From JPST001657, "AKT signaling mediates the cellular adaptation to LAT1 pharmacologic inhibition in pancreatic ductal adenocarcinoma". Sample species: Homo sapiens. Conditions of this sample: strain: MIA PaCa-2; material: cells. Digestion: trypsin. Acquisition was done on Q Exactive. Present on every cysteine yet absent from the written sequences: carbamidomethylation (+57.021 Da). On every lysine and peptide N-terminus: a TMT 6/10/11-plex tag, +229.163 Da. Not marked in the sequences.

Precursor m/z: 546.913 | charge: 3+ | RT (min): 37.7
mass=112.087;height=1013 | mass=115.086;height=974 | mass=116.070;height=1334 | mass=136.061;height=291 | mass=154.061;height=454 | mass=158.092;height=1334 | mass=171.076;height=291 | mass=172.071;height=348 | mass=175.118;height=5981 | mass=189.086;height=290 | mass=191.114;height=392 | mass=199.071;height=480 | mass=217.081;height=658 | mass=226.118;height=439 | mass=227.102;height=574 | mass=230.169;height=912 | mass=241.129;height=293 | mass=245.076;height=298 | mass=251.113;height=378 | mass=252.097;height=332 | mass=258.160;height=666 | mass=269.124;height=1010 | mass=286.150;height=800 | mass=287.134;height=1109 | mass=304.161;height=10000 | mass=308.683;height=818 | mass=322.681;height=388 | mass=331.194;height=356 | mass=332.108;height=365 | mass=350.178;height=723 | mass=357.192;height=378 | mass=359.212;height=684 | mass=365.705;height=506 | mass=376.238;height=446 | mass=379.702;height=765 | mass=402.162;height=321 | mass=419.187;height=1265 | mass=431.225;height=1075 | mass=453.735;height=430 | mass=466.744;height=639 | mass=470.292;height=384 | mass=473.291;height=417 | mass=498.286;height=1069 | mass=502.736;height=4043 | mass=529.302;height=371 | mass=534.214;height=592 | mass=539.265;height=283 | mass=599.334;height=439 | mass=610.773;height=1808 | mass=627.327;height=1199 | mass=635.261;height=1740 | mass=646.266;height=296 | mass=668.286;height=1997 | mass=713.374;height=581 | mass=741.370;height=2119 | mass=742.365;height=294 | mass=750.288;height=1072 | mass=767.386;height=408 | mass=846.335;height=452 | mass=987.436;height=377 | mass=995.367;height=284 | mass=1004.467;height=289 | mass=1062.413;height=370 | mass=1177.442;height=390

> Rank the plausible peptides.
ERENMDTDDER [0.99]

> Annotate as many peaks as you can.
y2 (304.161), y1 (175.118), b6^2 (502.736), b4-NH3 (741.370), b9^2 (668.286), b8^2 (610.773), y5 (635.261), y1-NH3 (158.092), y3 (419.187), b3-NH3 (627.327), y2-NH3 (287.134), y6 (750.288), b2-NH3 (498.286), imm R-NH3 (112.087), whole tag (230.169), y2-H2O (286.150), b4^2 (379.702), b1 (359.212), b2^2 (258.160), int. DT (217.081), y4 (534.214), int. DT-H2O (199.071), b3^2 (322.681), b6-NH3 (987.436), int. DTD (332.108), y3-NH3 (402.162), int. DE (245.076), int. DT-CO (189.086), b6 (1004.467), y8 (995.367)

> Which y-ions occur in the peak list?
y1, y2, y3, y4, y5, y6 and y8.

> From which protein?
60S ribosomal export protein NMD3 (NMD3, Q96D46), residues 427 to 437.

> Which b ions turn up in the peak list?
b1, b2, b3, b4, b6, b8 and b9.